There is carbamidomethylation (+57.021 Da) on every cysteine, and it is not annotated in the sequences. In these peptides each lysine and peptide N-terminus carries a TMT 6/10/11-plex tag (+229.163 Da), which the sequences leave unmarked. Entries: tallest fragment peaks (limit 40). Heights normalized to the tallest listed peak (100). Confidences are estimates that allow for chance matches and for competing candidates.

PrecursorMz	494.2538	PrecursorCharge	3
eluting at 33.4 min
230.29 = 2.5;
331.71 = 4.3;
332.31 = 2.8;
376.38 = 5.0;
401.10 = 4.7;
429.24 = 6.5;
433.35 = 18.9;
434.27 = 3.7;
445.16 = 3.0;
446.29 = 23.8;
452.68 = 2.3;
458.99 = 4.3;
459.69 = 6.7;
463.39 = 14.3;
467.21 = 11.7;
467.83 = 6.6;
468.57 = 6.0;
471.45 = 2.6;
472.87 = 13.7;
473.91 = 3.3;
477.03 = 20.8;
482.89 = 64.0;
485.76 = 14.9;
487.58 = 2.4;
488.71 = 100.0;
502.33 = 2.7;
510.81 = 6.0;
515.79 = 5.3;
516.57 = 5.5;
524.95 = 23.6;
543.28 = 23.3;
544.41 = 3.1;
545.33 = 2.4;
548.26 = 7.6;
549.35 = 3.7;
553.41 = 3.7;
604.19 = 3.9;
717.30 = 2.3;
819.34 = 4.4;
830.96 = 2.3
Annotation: 376.38 -> y1+; 433.35 -> y2+; 548.26 -> y3+; 331.71 -> y4++; 604.19 -> b3+; 819.34 -> b5+; 467.21 -> b6++; 524.95 -> b7++; 434.27 -> y2+ 13C; 549.35 -> y3+ 13C
Match: QMDTNNDGK
Confidence in the match: 99%
Molecular formula: C54[13C]8H103N15[15N]2O22S
Calculated mass: 1479.7393 Da
Intensity explained: 19%
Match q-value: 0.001

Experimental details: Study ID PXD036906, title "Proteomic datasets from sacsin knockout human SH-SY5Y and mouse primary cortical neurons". This one is from Mus musculus. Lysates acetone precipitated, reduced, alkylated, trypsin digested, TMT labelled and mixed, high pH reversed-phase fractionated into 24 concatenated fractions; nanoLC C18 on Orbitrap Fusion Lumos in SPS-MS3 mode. Cleavage enzyme: trypsin. Acquired with CID fragmentation. Fragment m/z values are accurate only to about 0.5.